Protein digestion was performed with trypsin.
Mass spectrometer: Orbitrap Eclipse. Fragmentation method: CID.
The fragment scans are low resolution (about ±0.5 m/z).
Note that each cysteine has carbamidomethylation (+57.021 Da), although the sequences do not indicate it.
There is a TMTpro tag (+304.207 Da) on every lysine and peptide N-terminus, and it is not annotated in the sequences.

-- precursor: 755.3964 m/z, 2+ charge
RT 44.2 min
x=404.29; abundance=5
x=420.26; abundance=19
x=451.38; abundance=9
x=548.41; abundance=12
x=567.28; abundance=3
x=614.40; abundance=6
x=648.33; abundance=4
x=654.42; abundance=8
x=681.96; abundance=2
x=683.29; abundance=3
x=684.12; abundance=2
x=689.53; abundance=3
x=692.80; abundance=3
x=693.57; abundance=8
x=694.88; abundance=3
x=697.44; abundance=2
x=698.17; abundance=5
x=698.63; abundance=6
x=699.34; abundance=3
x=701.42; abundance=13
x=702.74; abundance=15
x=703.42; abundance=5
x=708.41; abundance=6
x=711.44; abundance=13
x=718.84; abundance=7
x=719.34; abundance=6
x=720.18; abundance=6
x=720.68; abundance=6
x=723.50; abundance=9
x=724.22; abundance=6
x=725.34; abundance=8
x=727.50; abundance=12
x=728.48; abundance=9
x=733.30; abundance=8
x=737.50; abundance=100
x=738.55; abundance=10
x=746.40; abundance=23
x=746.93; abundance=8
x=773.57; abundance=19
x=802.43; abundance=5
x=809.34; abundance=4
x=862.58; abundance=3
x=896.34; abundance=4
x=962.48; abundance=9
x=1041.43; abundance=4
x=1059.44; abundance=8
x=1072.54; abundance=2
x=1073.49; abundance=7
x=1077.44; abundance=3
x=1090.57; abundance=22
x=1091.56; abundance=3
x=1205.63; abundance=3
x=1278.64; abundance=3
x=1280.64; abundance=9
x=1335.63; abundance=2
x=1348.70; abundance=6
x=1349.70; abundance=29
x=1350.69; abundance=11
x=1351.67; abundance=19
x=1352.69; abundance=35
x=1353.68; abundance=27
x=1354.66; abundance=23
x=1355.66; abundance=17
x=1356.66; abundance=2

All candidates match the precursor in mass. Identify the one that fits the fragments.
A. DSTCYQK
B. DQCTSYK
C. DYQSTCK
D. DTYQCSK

B = DQCTSYK. The b and y ions that match come to 4 for A, 12 for B, 5 for C and 6 for D.

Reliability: firm, 99%
Peak identities:
b1: 420.26
y1: 451.38
b2: 548.41
y2: 614.40
y3: 701.42
b3: 708.41
prec-H2O^2: 746.40
y4: 802.43
b4: 809.34
b5: 896.34
y5: 962.48
b6-H2O: 1041.43
b6: 1059.44
y6-H2O: 1072.54
y6-NH3: 1073.49
y6: 1090.57
y6+i: 1091.56